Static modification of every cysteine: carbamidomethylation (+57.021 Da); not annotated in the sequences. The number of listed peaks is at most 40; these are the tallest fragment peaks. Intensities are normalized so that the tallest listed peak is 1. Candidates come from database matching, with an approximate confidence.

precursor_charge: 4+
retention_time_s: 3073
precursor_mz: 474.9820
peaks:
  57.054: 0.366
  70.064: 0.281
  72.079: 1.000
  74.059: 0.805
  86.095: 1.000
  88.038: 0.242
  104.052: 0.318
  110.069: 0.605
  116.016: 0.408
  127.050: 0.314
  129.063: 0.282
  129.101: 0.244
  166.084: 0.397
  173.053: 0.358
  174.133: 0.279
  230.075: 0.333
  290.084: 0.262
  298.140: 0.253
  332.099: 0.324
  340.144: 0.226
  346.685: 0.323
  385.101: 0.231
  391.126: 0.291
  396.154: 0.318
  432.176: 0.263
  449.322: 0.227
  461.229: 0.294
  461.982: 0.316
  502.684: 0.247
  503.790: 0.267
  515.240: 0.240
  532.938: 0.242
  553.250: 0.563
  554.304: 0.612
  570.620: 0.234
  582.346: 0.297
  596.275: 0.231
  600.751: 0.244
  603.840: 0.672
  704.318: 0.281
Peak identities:
503.790,y8^2+
554.304,y9^2+
603.840,y10^2+
532.938,y13^3+
173.053,b2
230.075,b3
88.038,a1
391.126,int. TCE
70.064,imm(P)
72.079,imm(V)
74.059,imm(T)
86.095,imm(L/I)
110.069,imm(H)
Proposed peptide: DGGATCEVTPHHLFLSR (prob. 0.90)
PTMs: only the fixed ones
Error: +2.1 ppm
Bond coverage: 6 of 16
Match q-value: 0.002
From protein: Dihydroorotase (pyrC, I3R5S7)
Location: 242-258
Observed mass: 1895.899 Da
Stretches of unproven order: D1-G2, T5-E7, P10-R17

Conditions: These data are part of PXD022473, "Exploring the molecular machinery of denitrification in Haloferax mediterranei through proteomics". Organism of origin: Haloferax mediterranei ATCC 33500. Peptides were produced with trypsin as the protease. Fragmentation was carried out by CID.